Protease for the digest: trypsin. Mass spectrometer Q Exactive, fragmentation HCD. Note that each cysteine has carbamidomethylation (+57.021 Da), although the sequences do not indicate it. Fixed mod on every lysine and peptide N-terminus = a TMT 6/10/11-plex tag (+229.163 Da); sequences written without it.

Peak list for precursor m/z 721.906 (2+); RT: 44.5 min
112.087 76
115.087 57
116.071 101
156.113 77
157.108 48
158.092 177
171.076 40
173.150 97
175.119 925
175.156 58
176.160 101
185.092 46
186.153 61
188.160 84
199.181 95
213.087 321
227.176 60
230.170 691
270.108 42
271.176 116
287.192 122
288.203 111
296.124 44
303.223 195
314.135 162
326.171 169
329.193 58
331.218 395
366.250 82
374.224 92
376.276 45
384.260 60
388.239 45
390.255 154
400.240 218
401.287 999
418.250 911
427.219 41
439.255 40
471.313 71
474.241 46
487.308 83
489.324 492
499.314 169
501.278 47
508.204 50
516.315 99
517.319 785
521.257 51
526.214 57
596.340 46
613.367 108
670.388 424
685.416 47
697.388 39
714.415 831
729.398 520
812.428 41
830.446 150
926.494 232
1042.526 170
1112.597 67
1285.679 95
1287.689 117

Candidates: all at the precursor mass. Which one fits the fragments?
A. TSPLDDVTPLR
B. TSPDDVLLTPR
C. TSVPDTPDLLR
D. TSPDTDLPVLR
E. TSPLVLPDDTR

Choose C, TSVPDTPDLLR. Matches among the b and y ions: 5 for A, 4 for B, 14 for C, 5 for D and 4 for E.

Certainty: 99%
Fragment annotation:
* 112.087 = R-NH3 immonium
* 157.108 = y1-H2O
* 158.092 = y1-NH3
* 175.119 = y1
* 185.092 = internal-PD-CO
* 199.181 = internal-LL-CO
* 213.087 = internal-PD
* 227.176 = internal-LL
* 230.170 = cleaved tag
* 271.176 = y2-NH3
* 288.203 = y2
* 296.124 = internal-PDT-H2O
* 303.223 = a1
* 314.135 = internal-PDT
* 326.171 = internal-PDL
* 331.218 = b1
* 384.260 = y3-NH3
* 390.255 = a2
* 400.240 = b2-H2O
* 401.287 = y3
* 418.250 = b2
* 427.219 = internal-TPDL
* 439.255 = internal-PDLL
* 489.324 = a3
* 516.315 = y4
* 517.319 = b3
* 526.214 = internal-PDTPD
* 596.340 = y5-NH3
* 613.367 = y5
* 697.388 = y6-NH3
* 714.415 = y6
* 729.398 = b5
* 812.428 = b6-H2O
* 830.446 = b6
* 926.494 = y8
* 1042.526 = b8
* 1112.597 = y10